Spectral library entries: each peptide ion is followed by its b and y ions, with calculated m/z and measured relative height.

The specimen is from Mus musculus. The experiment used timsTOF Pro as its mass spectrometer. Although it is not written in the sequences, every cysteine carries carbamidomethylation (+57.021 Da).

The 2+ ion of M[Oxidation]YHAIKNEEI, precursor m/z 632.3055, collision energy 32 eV
pico 448.165 intens. 641 b(3)
pico 519.202 intens. 293 b(4)
pico 632.286 intens. 999 b(5)
pico 632.325 intens. 641 y(5)
pico 745.409 intens. 101 y(6)
pico 760.381 intens. 358 b(6)
pico 816.446 intens. 559 y(7)
pico 953.505 intens. 339 y(8)
pico 1003.467 intens. 440 b(8)

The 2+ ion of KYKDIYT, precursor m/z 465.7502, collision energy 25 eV
pico 420.261 intens. 503 b(3)
pico 535.287 intens. 512 b(4)
pico 639.335 intens. 586 y(5)
pico 648.372 intens. 586 b(5)
pico 802.398 intens. 396 y(6)
pico 811.435 intens. 999 b(6)

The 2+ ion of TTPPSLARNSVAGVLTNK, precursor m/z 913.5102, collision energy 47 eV
pico 362.203 intens. 714 y(3)
pico 475.287 intens. 300 y(4)
pico 574.356 intens. 999 y(5)
pico 631.377 intens. 699 y(6)
pico 668.361 intens. 400 b(7)
pico 702.414 intens. 471 y(7)
pico 801.483 intens. 628 y(8)

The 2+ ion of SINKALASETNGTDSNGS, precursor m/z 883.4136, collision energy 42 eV
pico 364.146 intens. 636 y(4)
pico 443.261 intens. 136 b(4)
pico 479.173 intens. 999 y(5)
pico 514.298 intens. 469 b(5)
pico 637.242 intens. 923 y(7)
pico 698.420 intens. 348 b(7)
pico 785.452 intens. 772 b(8)
pico 914.494 intens. 666 b(9)

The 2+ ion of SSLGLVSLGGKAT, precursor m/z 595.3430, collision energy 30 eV
pico 345.177 intens. 415 b(4)
pico 376.219 intens. 609 y(4)
pico 433.241 intens. 352 y(5)
pico 458.261 intens. 999 b(5)
pico 546.325 intens. 597 y(6)
pico 557.329 intens. 402 b(6)
pico 633.357 intens. 534 y(7)
pico 644.361 intens. 276 b(7)
pico 732.425 intens. 377 y(8)
pico 757.445 intens. 69 b(8)
pico 845.509 intens. 383 y(9)
pico 902.531 intens. 352 y(10)
pico 999.583 intens. 264 b(11)
pico 1015.615 intens. 346 y(11)
pico 1070.620 intens. 145 b(12)

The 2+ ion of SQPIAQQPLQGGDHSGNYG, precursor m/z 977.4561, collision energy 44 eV
pico 426.235 intens. 493 b(4)
pico 497.272 intens. 972 b(5)
pico 625.330 intens. 599 b(6)
pico 634.258 intens. 773 y(6)
pico 753.389 intens. 999 b(7)
pico 806.306 intens. 773 y(8)
pico 863.328 intens. 599 y(9)
pico 1091.584 intens. 573 b(10)

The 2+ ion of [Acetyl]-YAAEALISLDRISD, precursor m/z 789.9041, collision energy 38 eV
pico 477.198 intens. 585 b(4)
pico 490.262 intens. 471 y(4)
pico 548.235 intens. 317 b(5)
pico 605.289 intens. 487 y(5)
pico 661.319 intens. 544 b(6)
pico 718.373 intens. 406 y(6)
pico 774.403 intens. 463 b(7)
pico 805.405 intens. 999 y(7)
pico 918.489 intens. 658 y(8)
pico 1031.573 intens. 869 y(9)

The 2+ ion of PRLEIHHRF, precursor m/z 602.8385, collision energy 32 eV
pico 459.246 intens. 999 y(3)
pico 496.288 intens. 820 b(4)
pico 596.305 intens. 809 y(4)
pico 609.372 intens. 500 b(5)
pico 709.389 intens. 619 y(5)
pico 746.431 intens. 107 b(6)
pico 838.432 intens. 987 y(6)
pico 883.490 intens. 297 b(7)
pico 951.516 intens. 583 y(7)

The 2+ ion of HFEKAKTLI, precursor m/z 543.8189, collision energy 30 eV
pico 414.177 intens. 983 b(3)
pico 474.329 intens. 682 y(4)
pico 542.272 intens. 634 b(4)
pico 613.309 intens. 714 b(5)
pico 673.461 intens. 460 y(6)
pico 741.404 intens. 349 b(6)
pico 802.503 intens. 999 y(7)
pico 842.452 intens. 428 b(7)
pico 949.572 intens. 380 y(8)